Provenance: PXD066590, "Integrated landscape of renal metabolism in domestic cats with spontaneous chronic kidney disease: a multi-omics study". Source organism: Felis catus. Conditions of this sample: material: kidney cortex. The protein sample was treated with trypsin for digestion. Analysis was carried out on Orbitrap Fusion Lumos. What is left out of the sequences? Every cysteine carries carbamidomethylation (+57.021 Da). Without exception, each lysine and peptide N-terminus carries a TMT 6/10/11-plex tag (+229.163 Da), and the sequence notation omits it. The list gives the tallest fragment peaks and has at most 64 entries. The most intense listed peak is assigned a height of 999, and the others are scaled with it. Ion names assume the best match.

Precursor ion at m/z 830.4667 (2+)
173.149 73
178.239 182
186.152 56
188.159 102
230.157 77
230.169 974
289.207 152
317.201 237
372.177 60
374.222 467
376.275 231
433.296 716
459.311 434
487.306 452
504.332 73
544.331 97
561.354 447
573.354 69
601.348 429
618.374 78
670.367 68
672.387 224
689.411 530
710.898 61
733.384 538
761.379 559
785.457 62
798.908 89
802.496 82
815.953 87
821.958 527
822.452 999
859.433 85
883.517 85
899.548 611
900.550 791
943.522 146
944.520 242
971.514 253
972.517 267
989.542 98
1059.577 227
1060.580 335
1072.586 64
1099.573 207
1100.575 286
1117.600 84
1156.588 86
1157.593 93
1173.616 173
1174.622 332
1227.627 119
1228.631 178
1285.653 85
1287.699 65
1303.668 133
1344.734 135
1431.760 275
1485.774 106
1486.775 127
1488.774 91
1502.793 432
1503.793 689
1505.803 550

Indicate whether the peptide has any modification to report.
No reportable modification.

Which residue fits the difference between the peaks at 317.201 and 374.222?
Observed 57.021, residue mass 57.021, matched to glycine (G).

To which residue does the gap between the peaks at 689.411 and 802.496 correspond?
Spacing 113.085 -> leucine or isoleucine (L/I), residue mass 113.084.

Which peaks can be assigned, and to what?
230.169: cleaved tag; 289.207: a(1); 317.201: b(1); 374.222: b(2); 376.275: y(1); 433.296: y(2); 459.311: a(3); 487.306: b(3); 544.331: y(3)-NH3; 561.354: y(3); 573.354: a(4); 601.348: b(4); 672.387: y(4)-NH3; 689.411: y(4); 733.384: a(5); 761.379: b(5); 802.496: y(5); 899.548: y(6); 943.522: a(7); 971.514: b(7); 972.517: b(7) isotope; 1059.577: y(7); 1099.573: b(8); 1156.588: y(8)-NH3; 1157.593: y(8)-NH3 isotope; 1173.616: y(8); 1227.627: b(9); 1228.631: b(9) isotope

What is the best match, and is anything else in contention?
SGINCPIQQGK
How sure: high